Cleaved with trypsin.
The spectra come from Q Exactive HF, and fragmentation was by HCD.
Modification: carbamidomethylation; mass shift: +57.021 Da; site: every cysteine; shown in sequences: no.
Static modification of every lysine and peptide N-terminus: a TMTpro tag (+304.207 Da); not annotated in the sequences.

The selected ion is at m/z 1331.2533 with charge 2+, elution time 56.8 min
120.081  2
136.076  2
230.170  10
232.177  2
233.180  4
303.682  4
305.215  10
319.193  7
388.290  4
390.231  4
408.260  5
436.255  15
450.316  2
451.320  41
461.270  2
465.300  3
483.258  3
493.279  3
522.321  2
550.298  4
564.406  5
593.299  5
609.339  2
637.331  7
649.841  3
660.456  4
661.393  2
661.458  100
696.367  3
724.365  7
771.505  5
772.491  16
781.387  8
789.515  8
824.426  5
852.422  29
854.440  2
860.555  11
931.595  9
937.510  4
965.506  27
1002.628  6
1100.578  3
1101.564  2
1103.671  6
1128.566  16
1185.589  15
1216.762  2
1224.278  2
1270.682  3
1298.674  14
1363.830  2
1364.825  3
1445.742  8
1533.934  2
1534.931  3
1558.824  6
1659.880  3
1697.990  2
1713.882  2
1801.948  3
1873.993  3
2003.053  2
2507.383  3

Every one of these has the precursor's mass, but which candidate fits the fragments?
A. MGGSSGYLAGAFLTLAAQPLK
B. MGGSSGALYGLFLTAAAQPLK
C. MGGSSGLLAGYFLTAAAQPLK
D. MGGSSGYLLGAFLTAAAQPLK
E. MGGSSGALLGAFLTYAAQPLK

B = MGGSSGALYGLFLTAAAQPLK. Number of matched b and y ions: 16 for A, 26 for B, 21 for C, 21 for D and 15 for E.

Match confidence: 0.99
Peak annotations: 661.458 y3+; 451.320 y1+; 852.422 b7+; 965.506 b8+; 1128.566 b9+; 772.491 y4-NH3+; 436.255 b1+; 1185.589 b10+; 1298.674 b11+; 860.555 y5+; 305.215 tag ion; 931.595 y6+; 781.387 b6+; 789.515 y4+; 1445.742 b12+; 637.331 b4+; 724.365 b5+; 1002.628 y7+; 1103.671 y8+; 1558.824 b13+; 771.505 y4-H2O+; 408.260 a1+; 564.406 y2+; 824.426 a7+; 937.510 a8+; 550.298 b3+; 1534.931 y12+ 13C; 1100.578 a9+; 493.279 b2+; 1659.880 b14+; 1801.948 b16+; 1270.682 a11+; 696.367 a5+; 120.081 imm F; 1533.934 y12+; 1216.762 y9+; 136.076 imm Y; 1363.830 y10+; 609.339 a4+